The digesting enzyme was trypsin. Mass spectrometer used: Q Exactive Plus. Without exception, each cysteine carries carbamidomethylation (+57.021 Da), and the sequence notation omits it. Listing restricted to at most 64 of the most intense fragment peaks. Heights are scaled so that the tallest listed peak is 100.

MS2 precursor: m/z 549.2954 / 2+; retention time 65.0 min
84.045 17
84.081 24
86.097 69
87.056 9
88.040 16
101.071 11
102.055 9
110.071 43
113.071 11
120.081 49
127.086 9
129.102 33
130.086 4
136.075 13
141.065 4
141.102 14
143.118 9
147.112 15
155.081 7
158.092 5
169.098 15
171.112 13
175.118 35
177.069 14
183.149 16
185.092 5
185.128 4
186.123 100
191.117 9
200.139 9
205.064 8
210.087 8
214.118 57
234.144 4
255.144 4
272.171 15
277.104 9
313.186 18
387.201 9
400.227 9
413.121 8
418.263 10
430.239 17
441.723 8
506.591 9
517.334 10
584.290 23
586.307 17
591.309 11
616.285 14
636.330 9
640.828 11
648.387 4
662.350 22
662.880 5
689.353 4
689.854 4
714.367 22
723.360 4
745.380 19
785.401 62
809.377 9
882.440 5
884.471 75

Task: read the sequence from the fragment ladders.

Precursor at m/z 549.2954 and 2+, hence neutral mass 1096.576 Da.

y series from the C-terminal end, starting value H2O + H+ (19.018):
y1 175.118: +156.100 = R
y2 272.171: +97.053 = P
y3 400.227: +128.056 = Q
y4 586.307: +186.080 = W
y5 714.367: +128.060 = Q
y6 785.401: +71.034 = A
y7 884.471: +99.070 = V
From the end of the y ladder to the whole peptide (MH+): 213.11 = a gap that fits G + R, or N + V (order open)

b series, read from the N-terminus, starting from a proton (1.007):
b2 214.118: +213.111 = a gap that fits G + R, or N + V (order open)
b3 313.186: +99.068 = V

Result: [gap 213.111]VAQWQPR, incomplete where a mass is shown.

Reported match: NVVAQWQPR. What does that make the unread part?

- NV: calculated 213.111, observed 213.111
Peptide mass: 1096.578 Da (calculated).

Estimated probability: 99%
Matched peaks:
y1 +R 175.118
y2 +P 272.171
y3 +Q 400.227
y4 +W 586.307
y5 +Q 714.367
y6 +A 785.401
y7 +V 884.471
b2 +NV 214.118
b3 +V 313.186
y1-NH3 158.092
y2-NH3 255.144
a1 87.056
a2 186.123
imm(Q-NH3) 84.045
imm(Q) 101.071